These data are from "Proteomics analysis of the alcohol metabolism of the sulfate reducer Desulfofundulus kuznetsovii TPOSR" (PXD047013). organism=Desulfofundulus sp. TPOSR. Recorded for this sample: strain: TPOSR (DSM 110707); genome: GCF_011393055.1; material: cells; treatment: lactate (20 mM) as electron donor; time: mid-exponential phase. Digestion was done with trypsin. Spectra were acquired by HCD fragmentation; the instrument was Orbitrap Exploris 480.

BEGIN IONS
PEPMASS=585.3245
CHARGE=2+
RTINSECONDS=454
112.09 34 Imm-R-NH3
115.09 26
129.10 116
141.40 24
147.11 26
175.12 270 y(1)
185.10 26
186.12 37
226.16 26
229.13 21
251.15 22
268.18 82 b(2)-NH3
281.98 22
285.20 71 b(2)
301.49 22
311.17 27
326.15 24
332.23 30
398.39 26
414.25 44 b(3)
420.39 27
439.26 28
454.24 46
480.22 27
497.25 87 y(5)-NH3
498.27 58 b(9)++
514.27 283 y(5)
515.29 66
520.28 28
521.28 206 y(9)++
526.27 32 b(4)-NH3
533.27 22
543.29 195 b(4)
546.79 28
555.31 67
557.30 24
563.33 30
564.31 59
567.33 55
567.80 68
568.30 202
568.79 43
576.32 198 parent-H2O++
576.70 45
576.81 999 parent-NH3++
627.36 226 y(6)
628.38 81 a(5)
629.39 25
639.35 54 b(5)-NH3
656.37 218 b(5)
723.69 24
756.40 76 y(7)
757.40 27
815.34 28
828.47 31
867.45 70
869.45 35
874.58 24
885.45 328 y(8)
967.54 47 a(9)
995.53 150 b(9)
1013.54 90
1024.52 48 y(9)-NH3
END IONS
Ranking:
  KREEIPGGQR (0.99)
Modifications: none
Chemical formula: C48H84N18O16
Error: +2.7 ppm
Share of listed intensity explained: 69%
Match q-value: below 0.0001
Source protein: 3-isopropylmalate dehydrogenase (leuB, A0A1M6E4N2)
Position in protein: 147-156